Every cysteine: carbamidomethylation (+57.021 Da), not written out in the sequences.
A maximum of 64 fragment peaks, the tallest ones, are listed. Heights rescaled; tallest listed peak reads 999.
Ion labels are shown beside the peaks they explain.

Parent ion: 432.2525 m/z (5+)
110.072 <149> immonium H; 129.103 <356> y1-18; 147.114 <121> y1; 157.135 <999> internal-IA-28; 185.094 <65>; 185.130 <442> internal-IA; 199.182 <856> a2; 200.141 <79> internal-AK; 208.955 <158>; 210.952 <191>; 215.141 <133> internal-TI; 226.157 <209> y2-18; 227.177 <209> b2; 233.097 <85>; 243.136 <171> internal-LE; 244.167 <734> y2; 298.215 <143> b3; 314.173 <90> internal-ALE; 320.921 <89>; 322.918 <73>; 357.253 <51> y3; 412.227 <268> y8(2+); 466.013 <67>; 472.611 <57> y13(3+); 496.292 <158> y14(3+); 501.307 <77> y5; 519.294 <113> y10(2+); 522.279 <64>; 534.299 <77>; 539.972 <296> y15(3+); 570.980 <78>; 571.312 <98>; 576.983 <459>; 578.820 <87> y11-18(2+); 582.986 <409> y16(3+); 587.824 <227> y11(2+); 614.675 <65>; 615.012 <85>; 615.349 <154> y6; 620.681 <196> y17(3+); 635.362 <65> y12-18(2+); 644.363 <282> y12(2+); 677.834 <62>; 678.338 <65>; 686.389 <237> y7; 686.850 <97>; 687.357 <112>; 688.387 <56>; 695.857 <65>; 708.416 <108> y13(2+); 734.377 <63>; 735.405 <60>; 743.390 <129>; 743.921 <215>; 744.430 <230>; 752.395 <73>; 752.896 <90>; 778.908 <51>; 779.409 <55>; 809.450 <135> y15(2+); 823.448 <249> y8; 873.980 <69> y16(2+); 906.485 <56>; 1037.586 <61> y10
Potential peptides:
1. LIALEMAKIHTIHANGSLPK (confidence 0.99)
Calculated monoisotopic mass: 2156.2140 Da; Error: +5.6 ppm; Species: Homo sapiens

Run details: The sample was obtained from Homo sapiens. Enzymatic digestion was performed using trypsin. Fragmentation was carried out by HCD.